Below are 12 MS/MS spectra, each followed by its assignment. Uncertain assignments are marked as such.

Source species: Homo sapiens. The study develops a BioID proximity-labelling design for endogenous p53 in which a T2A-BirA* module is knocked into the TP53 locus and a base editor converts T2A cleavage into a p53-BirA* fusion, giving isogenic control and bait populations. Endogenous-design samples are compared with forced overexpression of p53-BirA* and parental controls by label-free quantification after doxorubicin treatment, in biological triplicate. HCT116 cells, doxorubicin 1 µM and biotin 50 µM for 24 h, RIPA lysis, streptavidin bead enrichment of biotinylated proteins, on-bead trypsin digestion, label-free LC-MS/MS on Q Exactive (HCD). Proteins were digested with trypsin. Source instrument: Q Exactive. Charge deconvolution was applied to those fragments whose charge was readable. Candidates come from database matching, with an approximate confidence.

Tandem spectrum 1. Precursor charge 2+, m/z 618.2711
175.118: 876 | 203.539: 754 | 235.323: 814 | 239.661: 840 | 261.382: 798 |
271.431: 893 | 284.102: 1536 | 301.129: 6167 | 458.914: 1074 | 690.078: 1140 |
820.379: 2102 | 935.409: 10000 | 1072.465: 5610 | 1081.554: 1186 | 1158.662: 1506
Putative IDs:
* YHDSDEATAAR | 90%
Peak labels:
175.118: 876 y1+ | 203.539: 754 ? | 235.323: 814 ? | 239.661: 840 ? | 261.382: 798 ? |
271.431: 893 ? | 284.102: 1536 ? | 301.129: 6167 b2+ | 458.914: 1074 ? | 690.078: 1140 ? |
820.379: 2102 y8+ | 935.409: 10000 y9+ | 1072.465: 5610 y10+ | 1081.554: 1186 ? | 1158.662: 1506 ?

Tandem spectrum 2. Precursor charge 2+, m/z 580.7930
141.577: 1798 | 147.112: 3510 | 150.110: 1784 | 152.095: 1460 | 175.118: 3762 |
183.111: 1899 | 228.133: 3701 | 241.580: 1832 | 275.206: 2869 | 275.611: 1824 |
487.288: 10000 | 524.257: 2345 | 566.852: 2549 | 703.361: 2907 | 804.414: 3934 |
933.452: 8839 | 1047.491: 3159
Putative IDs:
* LNETTDPDKK | 99%
Peak labels:
141.577: 1798 ? | 147.112: 3510 y1+ | 150.110: 1784 ? | 152.095: 1460 ? | 175.118: 3762 ? |
183.111: 1899 ? | 228.133: 3701 b2+ | 241.580: 1832 ? | 275.206: 2869 y2+ | 275.611: 1824 ? |
487.288: 10000 y4+ | 524.257: 2345 y9++ | 566.852: 2549 ? | 703.361: 2907 y6+ | 804.414: 3934 y7+ |
933.452: 8839 y8+ | 1047.491: 3159 y9+

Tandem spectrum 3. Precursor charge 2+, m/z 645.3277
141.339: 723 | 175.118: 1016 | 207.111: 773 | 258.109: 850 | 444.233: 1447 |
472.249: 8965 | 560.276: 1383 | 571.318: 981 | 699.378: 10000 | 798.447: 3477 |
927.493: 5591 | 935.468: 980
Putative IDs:
* FSQEVQVPEAR | 99%
Peak labels:
141.339: 723 ? | 175.118: 1016 y1+ | 207.111: 773 a2+ | 258.109: 850 int QE | 444.233: 1447 ? |
472.249: 8965 y4+ | 560.276: 1383 ? | 571.318: 981 y5+ | 699.378: 10000 y6+ | 798.447: 3477 y7+ |
927.493: 5591 y8+ | 935.468: 980 ?

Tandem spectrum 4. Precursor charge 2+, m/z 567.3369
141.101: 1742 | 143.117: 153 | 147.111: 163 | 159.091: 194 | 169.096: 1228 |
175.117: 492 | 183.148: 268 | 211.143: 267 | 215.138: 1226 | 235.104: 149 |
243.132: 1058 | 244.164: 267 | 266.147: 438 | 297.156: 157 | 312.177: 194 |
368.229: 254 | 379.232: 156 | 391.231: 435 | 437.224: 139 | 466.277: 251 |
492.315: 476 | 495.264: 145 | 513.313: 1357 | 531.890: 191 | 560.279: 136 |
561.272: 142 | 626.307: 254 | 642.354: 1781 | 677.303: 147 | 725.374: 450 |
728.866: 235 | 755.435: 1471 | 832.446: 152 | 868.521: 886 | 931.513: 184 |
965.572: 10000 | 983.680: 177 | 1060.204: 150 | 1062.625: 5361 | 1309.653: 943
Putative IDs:
* APPLLEGAPLR | 99%
Peak labels:
141.101: 1742 a2+ | 143.117: 153 ? | 147.111: 163 ? | 159.091: 194 ? | 169.096: 1228 b2+ |
175.117: 492 y1+ | 183.148: 268 int PL-CO | 211.143: 267 int PL | 215.138: 1226 int LE-CO | 235.104: 149 ? |
243.132: 1058 int LE | 244.164: 267 ? | 266.147: 438 b3+ | 297.156: 157 ? | 312.177: 194 ? |
368.229: 254 y3-NH3+ | 379.232: 156 b4+ | 391.231: 435 ? | 437.224: 139 ? | 466.277: 251 ? |
492.315: 476 b5+ | 495.264: 145 ? | 513.313: 1357 y5+ | 531.890: 191 ? | 560.279: 136 ? |
561.272: 142 ? | 626.307: 254 ? | 642.354: 1781 y6+ | 677.303: 147 ? | 725.374: 450 ? |
728.866: 235 ? | 755.435: 1471 y7+ | 832.446: 152 ? | 868.521: 886 y8+ | 931.513: 184 ? |
965.572: 10000 y9+ | 983.680: 177 ? | 1060.204: 150 ? | 1062.625: 5361 y10+ | 1309.653: 943 ?

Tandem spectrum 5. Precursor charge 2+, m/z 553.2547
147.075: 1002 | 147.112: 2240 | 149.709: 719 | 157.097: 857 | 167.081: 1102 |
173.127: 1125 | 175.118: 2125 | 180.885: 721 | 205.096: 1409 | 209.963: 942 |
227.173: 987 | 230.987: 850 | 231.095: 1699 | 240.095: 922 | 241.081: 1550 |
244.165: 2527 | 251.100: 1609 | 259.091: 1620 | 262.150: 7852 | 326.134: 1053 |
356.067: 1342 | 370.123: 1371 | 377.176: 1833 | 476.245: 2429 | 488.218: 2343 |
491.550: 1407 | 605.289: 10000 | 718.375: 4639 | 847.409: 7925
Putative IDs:
* EEEIEVDSR | 99%
Peak labels:
147.075: 1002 ? | 147.112: 2240 ? | 149.709: 719 ? | 157.097: 857 ? | 167.081: 1102 ? |
173.127: 1125 ? | 175.118: 2125 y1+ | 180.885: 721 ? | 205.096: 1409 ? | 209.963: 942 ? |
227.173: 987 ? | 230.987: 850 ? | 231.095: 1699 a2+ | 240.095: 922 ? | 241.081: 1550 b2-H2O+ |
244.165: 2527 ? | 251.100: 1609 ? | 259.091: 1620 b2+ | 262.150: 7852 y2+ | 326.134: 1053 ? |
356.067: 1342 ? | 370.123: 1371 b3-H2O+ | 377.176: 1833 y3+ | 476.245: 2429 y4+ | 488.218: 2343 ? |
491.550: 1407 ? | 605.289: 10000 y5+ | 718.375: 4639 y6+ | 847.409: 7925 y7+

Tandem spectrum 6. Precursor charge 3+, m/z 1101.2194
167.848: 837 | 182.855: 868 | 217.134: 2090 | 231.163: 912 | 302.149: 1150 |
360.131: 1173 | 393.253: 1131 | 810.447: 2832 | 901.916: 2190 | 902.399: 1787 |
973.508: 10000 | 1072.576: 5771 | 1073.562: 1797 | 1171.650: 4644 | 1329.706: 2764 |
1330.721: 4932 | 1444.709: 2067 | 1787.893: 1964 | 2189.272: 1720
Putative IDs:
* MIVTAYEHGLDNVTEEAVSAVVYAVENHLK | 60%
* other | 40%
Peak labels:
167.848: 837 ? | 182.855: 868 ? | 217.134: 2090 a2+ | 231.163: 912 ? | 302.149: 1150 ? |
360.131: 1173 ? | 393.253: 1131 ? | 810.447: 2832 y7+ | 901.916: 2190 b16++ | 902.399: 1787 ? |
973.508: 10000 y8+ | 1072.576: 5771 y9+ | 1073.562: 1797 ? | 1171.650: 4644 y10+ | 1329.706: 2764 y12+ |
1330.721: 4932 ? | 1444.709: 2067 ? | 1787.893: 1964 ? | 2189.272: 1720 ?

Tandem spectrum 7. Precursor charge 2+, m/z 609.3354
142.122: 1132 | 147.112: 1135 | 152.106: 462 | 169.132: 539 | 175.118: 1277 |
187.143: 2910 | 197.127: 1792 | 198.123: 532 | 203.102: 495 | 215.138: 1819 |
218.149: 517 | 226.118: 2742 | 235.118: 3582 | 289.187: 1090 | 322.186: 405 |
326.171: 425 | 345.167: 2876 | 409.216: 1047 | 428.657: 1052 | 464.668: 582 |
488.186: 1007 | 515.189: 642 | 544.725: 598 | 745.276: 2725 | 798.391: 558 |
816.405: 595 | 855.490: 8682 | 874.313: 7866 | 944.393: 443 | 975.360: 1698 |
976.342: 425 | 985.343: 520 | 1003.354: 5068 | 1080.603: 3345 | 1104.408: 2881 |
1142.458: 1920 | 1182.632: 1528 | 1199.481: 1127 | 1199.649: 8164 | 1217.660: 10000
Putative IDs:
* HPQPGAVELAAK | 99%
Peak labels:
142.122: 1132 ? | 147.112: 1135 y1+ | 152.106: 462 ? | 169.132: 539 ? | 175.118: 1277 ? |
187.143: 2910 ? | 197.127: 1792 ? | 198.123: 532 ? | 203.102: 495 ? | 215.138: 1819 ? |
218.149: 517 y2+ | 226.118: 2742 int PGA | 235.118: 3582 b2+ | 289.187: 1090 y3+ | 322.186: 405 ? |
326.171: 425 ? | 345.167: 2876 b3-H2O+ | 409.216: 1047 ? | 428.657: 1052 ? | 464.668: 582 ? |
488.186: 1007 ? | 515.189: 642 ? | 544.725: 598 ? | 745.276: 2725 ? | 798.391: 558 b8-H2O+ |
816.405: 595 b8+ | 855.490: 8682 y9+ | 874.313: 7866 ? | 944.393: 443 ? | 975.360: 1698 ? |
976.342: 425 ? | 985.343: 520 ? | 1003.354: 5068 ? | 1080.603: 3345 y11+ | 1104.408: 2881 ? |
1142.458: 1920 ? | 1182.632: 1528 ? | 1199.481: 1127 ? | 1199.649: 8164 ? | 1217.660: 10000 precursor+

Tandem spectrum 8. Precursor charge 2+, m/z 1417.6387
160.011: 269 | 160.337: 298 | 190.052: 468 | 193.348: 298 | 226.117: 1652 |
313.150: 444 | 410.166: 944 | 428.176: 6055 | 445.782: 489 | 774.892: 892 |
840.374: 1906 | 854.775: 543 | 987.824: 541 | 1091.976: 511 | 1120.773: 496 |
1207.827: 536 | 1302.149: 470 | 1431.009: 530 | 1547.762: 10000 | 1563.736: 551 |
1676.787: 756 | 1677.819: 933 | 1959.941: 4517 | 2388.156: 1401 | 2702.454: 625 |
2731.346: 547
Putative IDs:
* [+42.0106]-M[+15.9949]EEPQSDPSVEPPLSQETFSDLWK | 60%
* other | 40%
Peak labels:
160.011: 269 ? | 160.337: 298 ? | 190.052: 468 b1+ | 193.348: 298 ? | 226.117: 1652 int PQ |
313.150: 444 int PQS | 410.166: 944 ? | 428.176: 6055 int PQSD | 445.782: 489 ? | 774.892: 892 ? |
840.374: 1906 ? | 854.775: 543 ? | 987.824: 541 ? | 1091.976: 511 ? | 1120.773: 496 ? |
1207.827: 536 ? | 1302.149: 470 ? | 1431.009: 530 ? | 1547.762: 10000 y13+ | 1563.736: 551 ? |
1676.787: 756 y14+ | 1677.819: 933 ? | 1959.941: 4517 y17+ | 2388.156: 1401 ? | 2702.454: 625 ? |
2731.346: 547 ?

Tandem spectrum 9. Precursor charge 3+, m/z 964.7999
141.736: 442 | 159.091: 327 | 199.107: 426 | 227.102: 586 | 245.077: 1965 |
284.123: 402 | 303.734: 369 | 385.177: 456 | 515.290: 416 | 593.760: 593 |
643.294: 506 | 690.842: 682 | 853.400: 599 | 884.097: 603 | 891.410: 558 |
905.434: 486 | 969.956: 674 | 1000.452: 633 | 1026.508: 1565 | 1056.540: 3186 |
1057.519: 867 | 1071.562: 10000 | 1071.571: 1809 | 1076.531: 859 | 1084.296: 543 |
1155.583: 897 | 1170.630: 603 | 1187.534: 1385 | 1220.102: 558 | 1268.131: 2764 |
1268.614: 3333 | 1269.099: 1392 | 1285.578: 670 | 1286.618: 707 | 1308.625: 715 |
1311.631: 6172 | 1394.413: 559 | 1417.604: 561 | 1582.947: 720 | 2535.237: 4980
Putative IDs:
* EDLPEGTVIMWLEAHDPDLGQSGQVR | 60%
* other | 40%
Peak labels:
141.736: 442 ? | 159.091: 327 Imm-W | 199.107: 426 ? | 227.102: 586 ? | 245.077: 1965 b2+ |
284.123: 402 int PEG | 303.734: 369 ? | 385.177: 456 ? | 515.290: 416 ? | 593.760: 593 ? |
643.294: 506 ? | 690.842: 682 ? | 853.400: 599 ? | 884.097: 603 ? | 891.410: 558 ? |
905.434: 486 ? | 969.956: 674 y17++ | 1000.452: 633 ? | 1026.508: 1565 y18++ | 1056.540: 3186 y10+ |
1057.519: 867 ? | 1071.562: 10000 ? | 1071.571: 1809 ? | 1076.531: 859 ? | 1084.296: 543 ? |
1155.583: 897 ? | 1170.630: 603 ? | 1187.534: 1385 ? | 1220.102: 558 ? | 1268.131: 2764 y23++ |
1268.614: 3333 ? | 1269.099: 1392 ? | 1285.578: 670 ? | 1286.618: 707 ? | 1308.625: 715 y12+ |
1311.631: 6172 ? | 1394.413: 559 ? | 1417.604: 561 ? | 1582.947: 720 ? | 2535.237: 4980 y23+

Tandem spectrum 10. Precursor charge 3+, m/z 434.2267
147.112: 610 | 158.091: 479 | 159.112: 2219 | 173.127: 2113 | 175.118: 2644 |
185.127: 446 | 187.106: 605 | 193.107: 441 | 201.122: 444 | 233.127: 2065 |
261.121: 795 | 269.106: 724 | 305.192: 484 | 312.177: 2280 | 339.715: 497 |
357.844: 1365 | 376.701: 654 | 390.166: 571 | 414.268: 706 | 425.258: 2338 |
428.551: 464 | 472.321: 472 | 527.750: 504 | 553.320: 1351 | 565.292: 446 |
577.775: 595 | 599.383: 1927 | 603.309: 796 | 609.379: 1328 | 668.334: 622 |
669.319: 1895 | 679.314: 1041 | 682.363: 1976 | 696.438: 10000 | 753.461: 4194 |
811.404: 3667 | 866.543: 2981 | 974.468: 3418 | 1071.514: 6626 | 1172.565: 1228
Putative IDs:
* KTPYEEQLHR | 99%
Peak labels:
147.112: 610 ? | 158.091: 479 y1-NH3+ | 159.112: 2219 ? | 173.127: 2113 ? | 175.118: 2644 y1+ |
185.127: 446 ? | 187.106: 605 ? | 193.107: 441 ? | 201.122: 444 ? | 233.127: 2065 int PY-CO |
261.121: 795 int PY | 269.106: 724 ? | 305.192: 484 ? | 312.177: 2280 y2+ | 339.715: 497 ? |
357.844: 1365 y8+++ | 376.701: 654 ? | 390.166: 571 int PYE | 414.268: 706 ? | 425.258: 2338 y3+ |
428.551: 464 precursor-NH3+++ | 472.321: 472 ? | 527.750: 504 y8-NH3++ | 553.320: 1351 y4+ | 565.292: 446 ? |
577.775: 595 y9-H2O++ | 599.383: 1927 ? | 603.309: 796 ? | 609.379: 1328 ? | 668.334: 622 ? |
669.319: 1895 ? | 679.314: 1041 ? | 682.363: 1976 y5+ | 696.438: 10000 ? | 753.461: 4194 ? |
811.404: 3667 y6+ | 866.543: 2981 ? | 974.468: 3418 y7+ | 1071.514: 6626 y8+ | 1172.565: 1228 y9+

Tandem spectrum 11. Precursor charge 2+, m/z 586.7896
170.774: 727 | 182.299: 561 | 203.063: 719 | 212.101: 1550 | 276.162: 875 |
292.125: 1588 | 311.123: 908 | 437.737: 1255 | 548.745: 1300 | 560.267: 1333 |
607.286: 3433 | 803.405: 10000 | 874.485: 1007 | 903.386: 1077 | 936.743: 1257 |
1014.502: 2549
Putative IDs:
* ASPNPVAMETR | 90%
Peak labels:
170.774: 727 ? | 182.299: 561 ? | 203.063: 719 ? | 212.101: 1550 int PN | 276.162: 875 y2+ |
292.125: 1588 ? | 311.123: 908 ? | 437.737: 1255 ? | 548.745: 1300 ? | 560.267: 1333 ? |
607.286: 3433 y5+ | 803.405: 10000 y7+ | 874.485: 1007 ? | 903.386: 1077 ? | 936.743: 1257 ? |
1014.502: 2549 y9+

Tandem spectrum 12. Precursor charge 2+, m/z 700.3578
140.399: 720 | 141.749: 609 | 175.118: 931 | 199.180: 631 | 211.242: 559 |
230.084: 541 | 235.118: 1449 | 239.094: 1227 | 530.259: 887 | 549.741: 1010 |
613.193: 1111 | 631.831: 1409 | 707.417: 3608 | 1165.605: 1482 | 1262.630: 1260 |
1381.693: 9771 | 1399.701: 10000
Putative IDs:
* HPDSQQPPQPLR | 90%
Peak labels:
140.399: 720 ? | 141.749: 609 ? | 175.118: 931 y1+ | 199.180: 631 ? | 211.242: 559 ? |
230.084: 541 ? | 235.118: 1449 b2+ | 239.094: 1227 ? | 530.259: 887 ? | 549.741: 1010 ? |
613.193: 1111 ? | 631.831: 1409 y11++ | 707.417: 3608 y6+ | 1165.605: 1482 y10+ | 1262.630: 1260 y11+ |
1381.693: 9771 ? | 1399.701: 10000 precursor+